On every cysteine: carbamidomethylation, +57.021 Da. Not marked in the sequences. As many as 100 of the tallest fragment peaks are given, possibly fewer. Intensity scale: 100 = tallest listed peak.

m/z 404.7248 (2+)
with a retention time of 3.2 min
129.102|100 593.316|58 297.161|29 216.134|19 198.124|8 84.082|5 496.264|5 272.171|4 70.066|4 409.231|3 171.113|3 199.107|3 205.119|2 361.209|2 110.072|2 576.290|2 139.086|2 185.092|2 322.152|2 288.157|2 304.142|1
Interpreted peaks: 272.171 y2 +PR, 409.231 y3 +H, 496.264 y4 +S, 593.316 y5 +P, 297.161 y5++, 361.209 y6++ +K, 216.134 b2 +SK, 576.290 y5-NH3, 288.157 y5-H2O++, 198.124 b2-H2O, 199.107 b2-NH3, 185.092 int PS, 304.142 int PSH-H2O, 322.152 int PSH, 70.066 imm(P), 84.082 imm(K-NH3), 110.072 imm(H)
Peptide: SKPSHPR
Estimated confidence: 0.99
Molecular formula: C34H57N13O10; Calculated monoisotopic mass: 807.4351 Da; Bond coverage: 5 of 6; Neutral mass: 807.435 Da; Residues whose order the peaks leave open: P6-R7

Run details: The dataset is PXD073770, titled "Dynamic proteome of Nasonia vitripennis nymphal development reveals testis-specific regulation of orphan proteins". Taxonomy: Nasonia vitripennis. The peptides result from digestion with trypsin. Instrument used: Q Exactive HF.